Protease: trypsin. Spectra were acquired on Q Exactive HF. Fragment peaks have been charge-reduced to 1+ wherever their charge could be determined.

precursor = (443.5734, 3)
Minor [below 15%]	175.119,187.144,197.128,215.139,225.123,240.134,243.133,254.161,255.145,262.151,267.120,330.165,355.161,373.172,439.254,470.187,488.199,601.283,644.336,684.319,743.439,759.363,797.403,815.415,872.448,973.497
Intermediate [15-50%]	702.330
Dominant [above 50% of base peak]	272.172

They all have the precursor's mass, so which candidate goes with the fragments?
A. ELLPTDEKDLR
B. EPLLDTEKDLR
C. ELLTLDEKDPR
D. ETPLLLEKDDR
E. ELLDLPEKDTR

The answer is ELLTLDEKDPR, option C. b and y ion matches: 3 for A, 1 for B, 7 for C, 1 for D and 3 for E.

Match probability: 0.99
Peak identities: 272.172 (y2), 215.139 (a2), 175.119 (y1), 488.199 (int. DEKD), 759.363 (y6), 373.172 (int. DEK), 973.497 (y8), 255.145 (y2-NH3), 355.161 (int. DEK-H2O), 330.165 (int. TLD), 225.123 (b2-H2O), 243.133 (b2), 439.254 (b4-H2O), 872.448 (y7), 254.161 (y2-H2O), 644.336 (y5)